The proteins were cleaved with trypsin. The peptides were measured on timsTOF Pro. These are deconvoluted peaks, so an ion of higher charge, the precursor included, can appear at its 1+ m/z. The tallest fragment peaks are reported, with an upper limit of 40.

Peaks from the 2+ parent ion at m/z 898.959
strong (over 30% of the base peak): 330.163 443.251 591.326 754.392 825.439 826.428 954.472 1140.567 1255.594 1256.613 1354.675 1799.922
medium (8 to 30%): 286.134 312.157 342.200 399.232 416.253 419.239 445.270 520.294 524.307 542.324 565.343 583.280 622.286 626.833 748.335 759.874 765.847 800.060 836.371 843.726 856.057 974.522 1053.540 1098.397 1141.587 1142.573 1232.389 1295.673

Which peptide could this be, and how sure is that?
TVEIVDSVEAYATMLR - very strong, 99%

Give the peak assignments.
312.157 → b3-H2O
330.163 → b3
342.200 → int(VEI)
419.239 → y3
443.251 → b4
520.294 → y4
524.307 → b5-H2O
542.324 → b5
591.326 → y5
754.392 → y6
825.439 → y7
954.472 → y8
1053.540 → y9
1140.567 → y10
1255.594 → y11
1354.675 → y12

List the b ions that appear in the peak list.
b3, b4 and b5.

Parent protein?
Phosphoglucomutase-1 (PGM1, P36871), residues 185 to 200.

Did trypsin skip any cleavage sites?
No.